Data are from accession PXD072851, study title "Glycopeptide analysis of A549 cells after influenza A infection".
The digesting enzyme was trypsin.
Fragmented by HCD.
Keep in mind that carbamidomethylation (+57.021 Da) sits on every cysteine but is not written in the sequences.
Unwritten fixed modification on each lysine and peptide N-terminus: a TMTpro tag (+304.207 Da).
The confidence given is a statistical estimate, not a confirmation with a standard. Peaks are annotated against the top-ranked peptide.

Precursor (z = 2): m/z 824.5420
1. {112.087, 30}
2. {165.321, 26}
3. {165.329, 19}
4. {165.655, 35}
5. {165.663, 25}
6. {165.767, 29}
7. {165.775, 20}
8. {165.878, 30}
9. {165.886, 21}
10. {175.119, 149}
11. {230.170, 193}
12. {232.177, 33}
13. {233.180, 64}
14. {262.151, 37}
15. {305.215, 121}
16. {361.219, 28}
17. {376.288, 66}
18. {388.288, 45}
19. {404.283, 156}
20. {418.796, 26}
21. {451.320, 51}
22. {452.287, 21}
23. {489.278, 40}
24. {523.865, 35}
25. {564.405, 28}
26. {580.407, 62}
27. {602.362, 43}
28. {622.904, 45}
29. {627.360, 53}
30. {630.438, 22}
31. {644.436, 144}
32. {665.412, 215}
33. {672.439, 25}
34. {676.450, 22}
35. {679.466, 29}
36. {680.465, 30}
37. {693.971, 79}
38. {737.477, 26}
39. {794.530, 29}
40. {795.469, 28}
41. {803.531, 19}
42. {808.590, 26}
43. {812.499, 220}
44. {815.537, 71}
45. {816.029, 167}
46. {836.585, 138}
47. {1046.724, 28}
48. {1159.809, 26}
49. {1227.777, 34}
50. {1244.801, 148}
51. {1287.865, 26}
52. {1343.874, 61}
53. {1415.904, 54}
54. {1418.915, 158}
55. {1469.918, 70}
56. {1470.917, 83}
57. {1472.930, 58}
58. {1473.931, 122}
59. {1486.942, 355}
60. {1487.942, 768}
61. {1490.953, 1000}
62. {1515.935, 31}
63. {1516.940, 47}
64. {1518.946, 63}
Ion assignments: y1 +R at 175.119; y2 +S at 262.151; y3 +V at 361.219; y4 +Q at 489.278; y5 +L at 602.362; y7 +PL at 812.499; y8 +K at 1244.801; y8^2 at 622.904; b1 +V at 404.283; b2 +K at 836.585; b4 +PL at 1046.724; b4^2 at 523.865; b5 +L at 1159.809; b5^2 at 580.407; b6 +Q at 1287.865; b6^2 at 644.436; b7^2 +V at 693.971; y7-17 at 795.469; y8-17 at 1227.777; a1 at 376.288; a2 at 808.590; prec-18^2 at 815.537; prec-17^2 at 816.029; int(PLLQ) at 452.287; imm R-17 at 112.087; cleaved tag at 305.215
Likeliest peptide: VKPLLQVSR [0.99]
PTMs: only the fixed ones; Calculated monoisotopic mass: 1647.0693 Da; Mass error: +0.1 ppm; Matched intensity: 33%; Bonds covered: 7 of 8; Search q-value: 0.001; Observed mass: 1647.069 Da; Residues the ladder does not order: P3-L4